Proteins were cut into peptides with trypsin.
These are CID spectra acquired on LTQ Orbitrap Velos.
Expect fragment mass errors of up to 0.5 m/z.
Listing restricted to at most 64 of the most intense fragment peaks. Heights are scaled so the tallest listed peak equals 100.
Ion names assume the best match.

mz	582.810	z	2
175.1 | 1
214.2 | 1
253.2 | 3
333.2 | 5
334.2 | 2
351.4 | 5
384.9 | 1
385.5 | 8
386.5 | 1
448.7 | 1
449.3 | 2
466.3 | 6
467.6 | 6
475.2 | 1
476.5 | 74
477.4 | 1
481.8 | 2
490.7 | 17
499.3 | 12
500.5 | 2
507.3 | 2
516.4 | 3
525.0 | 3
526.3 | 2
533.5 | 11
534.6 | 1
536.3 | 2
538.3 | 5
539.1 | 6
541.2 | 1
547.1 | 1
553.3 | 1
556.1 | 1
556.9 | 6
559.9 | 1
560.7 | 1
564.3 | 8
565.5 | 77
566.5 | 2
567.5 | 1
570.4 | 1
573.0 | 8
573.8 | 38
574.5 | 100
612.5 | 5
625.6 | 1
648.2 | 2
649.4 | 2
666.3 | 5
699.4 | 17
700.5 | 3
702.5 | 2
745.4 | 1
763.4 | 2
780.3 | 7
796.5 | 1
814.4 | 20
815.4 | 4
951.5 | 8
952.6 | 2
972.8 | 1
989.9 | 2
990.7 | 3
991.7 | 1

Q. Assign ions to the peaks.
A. 385.5 -> y3; 499.3 -> y4; 612.5 -> y5; 699.4 -> y6; 814.4 -> y7; 951.5 -> y8; 476.5 -> y8²⁺; 533.5 -> y9²⁺; 351.4 -> b3; 466.3 -> b4; 666.3 -> b6; 780.3 -> b7; 990.7 -> b9; 333.2 -> b3-H2O; 449.3 -> b4-NH3; 649.4 -> b6-NH3; 573.8 -> parent-H2O²⁺; 386.5 -> y3 iso1; 500.5 -> y4 iso1; 700.5 -> y6 iso1; 815.4 -> y7 iso1; 952.6 -> y8 iso1; 991.7 -> b9 iso1

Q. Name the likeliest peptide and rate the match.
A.
1. VNHDSINPIR [high]

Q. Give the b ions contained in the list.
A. b3, b4, b6, b7 and b9.

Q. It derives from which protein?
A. NLP effector protein 3 like (HYQ45_013384, A0A8I2ZCQ8), residues 24 to 33 (shared; other genes: 1).

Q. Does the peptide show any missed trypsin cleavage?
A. None present.